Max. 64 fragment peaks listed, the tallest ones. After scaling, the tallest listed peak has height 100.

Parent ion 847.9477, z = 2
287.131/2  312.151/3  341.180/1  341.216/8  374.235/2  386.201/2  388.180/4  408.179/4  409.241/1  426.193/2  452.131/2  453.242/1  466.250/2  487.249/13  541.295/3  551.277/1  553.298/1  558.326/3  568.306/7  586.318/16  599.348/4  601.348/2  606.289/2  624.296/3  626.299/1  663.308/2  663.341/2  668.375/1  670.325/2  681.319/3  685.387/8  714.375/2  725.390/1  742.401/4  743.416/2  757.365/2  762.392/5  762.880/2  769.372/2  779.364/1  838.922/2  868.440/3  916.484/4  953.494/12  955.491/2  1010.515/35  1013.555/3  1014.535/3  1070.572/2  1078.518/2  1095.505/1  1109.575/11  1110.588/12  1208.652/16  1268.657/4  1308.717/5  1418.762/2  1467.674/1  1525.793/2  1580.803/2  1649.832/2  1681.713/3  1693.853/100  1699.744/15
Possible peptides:
- TSAQVVVGPVSEAEPPK | high
Modified residues: none | Share of listed intensity explained: 44% | Bond coverage: 8 of 16 | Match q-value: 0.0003 | Protein: Calcium-binding tyrosine phosphorylation-regulated protein (Cabyr, Q9D424) | Measured neutral mass: 1693.881 Da | Order not fixed by the main ion series: T1-Q4, P9-V10, S11-E12, A13-E14, P15-K17
Ion assignments:
287.131/2 [int. SAQ]  312.151/3 [n/a]  341.180/1 [int. GPVS]  341.216/8 [y3]  374.235/2 [n/a]  386.201/2 [int. SAQV]  388.180/4 [b4]  408.179/4 [n/a]  409.241/1 [n/a]  426.193/2 [n/a]  452.131/2 [n/a]  453.242/1 [n/a]  466.250/2 [n/a]  487.249/13 [b5]  541.295/3 [y5]  551.277/1 [n/a]  553.298/1 [n/a]  558.326/3 [a6]  568.306/7 [b6-H2O]  586.318/16 [b6]  599.348/4 [n/a]  601.348/2 [n/a]  606.289/2 [n/a]  624.296/3 [n/a]  626.299/1 [n/a]  663.308/2 [n/a]  663.341/2 [n/a]  668.375/1 [n/a]  670.325/2 [n/a]  681.319/3 [n/a]  685.387/8 [b7]  714.375/2 [n/a]  725.390/1 [b8-NH3]  742.401/4 [b8]  743.416/2 [n/a]  757.365/2 [y7]  762.392/5 [n/a]  762.880/2 [n/a]  769.372/2 [n/a]  779.364/1 [n/a]  838.922/2 [n/a]  868.440/3 [n/a]  916.484/4 [n/a]  953.494/12 [y9]  955.491/2 [n/a]  1010.515/35 [y10]  1013.555/3 [n/a]  1014.535/3 [n/a]  1070.572/2 [n/a]  1078.518/2 [n/a]  1095.505/1 [n/a]  1109.575/11 [y11]  1110.588/12 [y11 isotope]  1208.652/16 [y12]  1268.657/4 [n/a]  1308.717/5 [n/a]  1418.762/2 [y14-NH3]  1467.674/1 [n/a]  1525.793/2 [n/a]  1580.803/2 [n/a]  1649.832/2 [n/a]  1681.713/3 [n/a]  1693.853/100 [n/a]  1699.744/15 [n/a]

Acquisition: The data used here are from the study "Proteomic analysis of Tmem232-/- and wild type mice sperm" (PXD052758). The sample derives from Mus musculus. Sample conditions: material: sperm from caudal epididymis; time: 8 weeks old; multiplexed genotypes: Tmem232 knockout and wild type. The digest was prepared with trypsin. Run on timsTOF Pro. Multiply charged fragments may be listed at their singly charged m/z, since the data were charge-deconvoluted.